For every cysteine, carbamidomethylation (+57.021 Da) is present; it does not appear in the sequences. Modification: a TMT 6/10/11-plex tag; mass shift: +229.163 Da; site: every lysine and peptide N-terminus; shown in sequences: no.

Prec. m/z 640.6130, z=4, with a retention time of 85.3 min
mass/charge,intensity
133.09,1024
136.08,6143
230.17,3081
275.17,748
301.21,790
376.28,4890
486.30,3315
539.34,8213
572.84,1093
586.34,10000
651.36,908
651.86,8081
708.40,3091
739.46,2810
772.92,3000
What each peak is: 376.28 -> y1, 539.34 -> y2, 739.46 -> y4, 301.21 -> b1, 486.30 -> b5(2+), 586.34 -> b7(2+), 651.86 -> b8(2+), 708.40 -> b9(2+), 772.92 -> b10(2+), 136.08 -> Y immonium, 230.17 -> intact tag
Potential peptides:
1. AKPTDAEMLEIYSLYK 0.99
Calculated mass: 2558.4274 Da; Error: -1.8 ppm; Cleavages seen: 9 of 15; Protein: Acyl-CoA-binding protein (dbi, Q6P5L2); Position in protein: 18-33; Taxon: Danio rerio; Order not fixed by the main ion series: K2-D5, A6-E7, I11-Y12, S13-L14

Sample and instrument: Derived from Danio rerio. Zebrafish were exposed for 21 days to the aromatase inhibitor fadrozole at 0, 0.1, 1 and 10 µg/L in a fish short-term reproduction assay to link aromatase inhibition with reproductive effects. Liver and gonad proteomes of each sex were quantified by TMT-6plex, with the dose groups and replicates pooled into one multiplexed run per tissue. Conditions of this sample: material: testis; time: 21 days exposure. The digest was prepared with trypsin. MS/MS acquired on Q Exactive.